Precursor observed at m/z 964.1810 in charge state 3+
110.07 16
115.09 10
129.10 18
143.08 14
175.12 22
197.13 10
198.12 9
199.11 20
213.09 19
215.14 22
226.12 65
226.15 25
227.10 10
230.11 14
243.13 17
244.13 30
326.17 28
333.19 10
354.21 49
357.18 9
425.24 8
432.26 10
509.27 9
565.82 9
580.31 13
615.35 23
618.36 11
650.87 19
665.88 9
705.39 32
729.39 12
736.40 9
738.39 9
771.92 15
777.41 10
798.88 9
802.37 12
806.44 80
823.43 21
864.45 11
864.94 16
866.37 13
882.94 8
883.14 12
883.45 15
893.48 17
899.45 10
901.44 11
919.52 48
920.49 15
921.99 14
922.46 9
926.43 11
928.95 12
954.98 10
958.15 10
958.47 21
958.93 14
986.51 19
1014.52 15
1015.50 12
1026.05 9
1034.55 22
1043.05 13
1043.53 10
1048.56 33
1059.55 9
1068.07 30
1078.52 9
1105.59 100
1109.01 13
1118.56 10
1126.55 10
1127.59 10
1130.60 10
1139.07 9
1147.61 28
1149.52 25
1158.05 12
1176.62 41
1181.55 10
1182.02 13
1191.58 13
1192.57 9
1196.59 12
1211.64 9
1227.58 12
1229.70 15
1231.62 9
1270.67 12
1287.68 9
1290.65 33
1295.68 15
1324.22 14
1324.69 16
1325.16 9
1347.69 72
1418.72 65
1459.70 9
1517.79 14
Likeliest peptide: AATPQKPEPKPDIVAGNAGEITSSVVASR
Estimated probability: 99%
PTMs: none | Formula: C124H208N36O43 | Calculated monoisotopic mass: 2889.5196 Da | Precursor mass error: +0.5 ppm | Matched intensity: 63%
Fragment ions: 1105.59 [y11], 806.44 [y8], 1347.69 [y14], 1418.72 [y15], 226.12 [b3-H2O], 354.21 [int PQK], 919.52 [y9], 1176.62 [y12], 1290.65 [y13], 1048.56 [b10], 705.39 [y7], 244.13 [b3], 326.17 [int PDI], 1147.61 [y23++], 226.15 [int KP], 175.12 [y1], 215.14 [int IT], 1034.55 [y21++], 823.43 [b8], 199.11 [int TP], 986.51 [b20++], 213.09 [int PD], 893.48 [b18++], 243.13 [int EI], 864.94 [y18-NH3++], 920.49 [b9], 1517.79 [y16], 143.08 [b2], 1324.22 [y26++], 921.99 [b19++], 580.31 [b6-NH3], 1043.05 [b21++], 883.14 [y26+++], 1270.67 [b26-H2O++], 618.36 [y6], 864.45 [y18-H2O++], 115.09 [a2], 197.13 [int IT-H2O], 333.19 [y3], 432.26 [y4], 227.10 [int PE], 1211.64 [y24++], 1026.05 [y21-NH3++], 1139.07 [y23-NH3++]

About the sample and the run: Sample details: run type: standard. Frag. method: HCD. Origin: chemical peptide synthesis.